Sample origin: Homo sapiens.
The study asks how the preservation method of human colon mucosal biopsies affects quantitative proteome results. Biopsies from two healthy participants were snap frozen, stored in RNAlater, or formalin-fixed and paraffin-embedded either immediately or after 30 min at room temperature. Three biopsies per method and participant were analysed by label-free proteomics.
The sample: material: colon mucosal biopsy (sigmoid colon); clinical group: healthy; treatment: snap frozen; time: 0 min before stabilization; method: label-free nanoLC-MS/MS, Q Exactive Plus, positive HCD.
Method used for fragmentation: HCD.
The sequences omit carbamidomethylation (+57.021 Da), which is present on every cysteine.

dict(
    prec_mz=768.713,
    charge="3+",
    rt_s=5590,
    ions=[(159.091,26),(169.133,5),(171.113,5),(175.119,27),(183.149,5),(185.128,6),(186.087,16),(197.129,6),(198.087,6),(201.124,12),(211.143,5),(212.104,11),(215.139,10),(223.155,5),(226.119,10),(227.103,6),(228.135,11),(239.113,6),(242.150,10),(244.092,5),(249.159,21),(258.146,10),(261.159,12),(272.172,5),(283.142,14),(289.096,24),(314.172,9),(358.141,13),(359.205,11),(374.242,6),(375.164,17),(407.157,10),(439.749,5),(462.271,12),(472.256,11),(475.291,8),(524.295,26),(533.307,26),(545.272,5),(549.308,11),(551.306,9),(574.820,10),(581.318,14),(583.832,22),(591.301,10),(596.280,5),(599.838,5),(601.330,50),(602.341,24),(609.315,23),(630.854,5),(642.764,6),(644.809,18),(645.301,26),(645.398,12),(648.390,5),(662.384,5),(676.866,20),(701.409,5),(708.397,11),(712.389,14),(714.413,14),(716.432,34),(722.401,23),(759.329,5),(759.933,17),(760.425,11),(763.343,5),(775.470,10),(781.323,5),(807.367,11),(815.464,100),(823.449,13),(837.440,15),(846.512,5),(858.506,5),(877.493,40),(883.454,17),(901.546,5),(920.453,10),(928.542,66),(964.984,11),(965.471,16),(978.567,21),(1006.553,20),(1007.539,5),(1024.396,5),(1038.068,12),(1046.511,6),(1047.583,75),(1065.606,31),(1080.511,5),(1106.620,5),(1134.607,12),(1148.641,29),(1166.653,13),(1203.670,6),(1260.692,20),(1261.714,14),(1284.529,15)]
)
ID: FSM[+15.9949]DDRIAWTHITIPESLR (high)
PTMs: oxidation on M3
Chemical formula: C102H158N28O31S
Intensity explained: 45%
Backbone bonds with an ion: 10 of 18
Organism: Homo sapiens
Order taken from the database: F1-I7, P15-E16, S17-L18
Ion assignments: 175.119 = y1; 601.330 = y5; 714.413 = y6; 815.464 = y7; 928.542 = y8; 1065.606 = y9; 533.307 = y9²⁺; 1166.653 = y10; 583.832 = y10²⁺; 676.866 = y11²⁺; 712.389 = y12²⁺; 965.471 = b16²⁺; 1047.583 = y9-H2O; 524.295 = y9-H2O²⁺; 1148.641 = y10-H2O; 574.820 = y10-H2O²⁺; 759.933 = y13-H2O²⁺; 760.425 = y13-NH3²⁺; 183.149 = internal IP-CO; 185.128 = internal IA; 197.129 = internal IT-H2O; 201.124 = internal SL; 211.143 = internal IP; 215.139 = internal IT; 227.103 = internal PE; 239.113 = internal TH; 472.256 = internal IAWT; 159.091 = W immonium